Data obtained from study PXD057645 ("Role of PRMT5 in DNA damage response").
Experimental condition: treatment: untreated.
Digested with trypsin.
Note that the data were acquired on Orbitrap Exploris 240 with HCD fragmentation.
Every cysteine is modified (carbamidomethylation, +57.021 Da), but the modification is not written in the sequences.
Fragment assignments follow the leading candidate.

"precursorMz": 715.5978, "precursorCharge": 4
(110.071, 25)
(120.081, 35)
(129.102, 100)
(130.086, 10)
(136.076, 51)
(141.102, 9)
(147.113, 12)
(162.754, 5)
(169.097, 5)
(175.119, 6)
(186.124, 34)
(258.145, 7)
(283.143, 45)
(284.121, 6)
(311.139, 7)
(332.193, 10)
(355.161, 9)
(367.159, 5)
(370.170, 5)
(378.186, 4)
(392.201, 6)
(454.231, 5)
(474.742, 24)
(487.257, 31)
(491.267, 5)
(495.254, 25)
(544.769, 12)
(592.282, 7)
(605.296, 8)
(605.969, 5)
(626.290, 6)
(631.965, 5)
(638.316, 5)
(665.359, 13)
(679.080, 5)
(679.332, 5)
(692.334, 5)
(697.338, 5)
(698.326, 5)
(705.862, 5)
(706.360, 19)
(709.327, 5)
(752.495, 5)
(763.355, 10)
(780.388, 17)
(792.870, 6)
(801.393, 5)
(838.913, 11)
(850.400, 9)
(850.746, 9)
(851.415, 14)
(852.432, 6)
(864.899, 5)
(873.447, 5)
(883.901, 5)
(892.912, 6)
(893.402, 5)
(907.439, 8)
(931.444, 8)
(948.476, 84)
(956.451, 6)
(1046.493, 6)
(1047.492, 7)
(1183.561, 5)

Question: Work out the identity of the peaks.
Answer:
y1 +K: 147.113
y3 +GQ: 332.193
y4 +Y: 495.254
y6 +AV: 665.359
y7 +D: 780.388
y8 +A: 851.415
y9 +P: 948.476
y9++: 474.742
y17++: 838.913
y18++ +H: 907.439
y18+++: 605.296
y19+++ +V: 638.316
b2 +FY: 311.139
b6: 697.338
b9 +SYV: 1046.493
b10 +H: 1183.561
b10++: 592.282
b14++: 763.355
b18++: 956.451
y1-H2O: 129.102
y1-NH3: 130.086
y2-NH3: 258.145
y9-NH3: 931.444
y16-H2O++: 801.393
b17-NH3++: 883.901
a2: 283.143
int. PA-CO: 141.102
int. PA: 169.097
int. GK: 186.124
int. PAD: 284.121
int. PADA: 355.161
int. PADAV: 454.231
Imm-H: 110.071
Imm-F: 120.081
Imm-Y: 136.076
b9 isotope: 1047.492

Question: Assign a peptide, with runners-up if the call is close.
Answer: FYGKNSSYVHGGLDSNGKPADAVYGQK
Estimated probability: 99%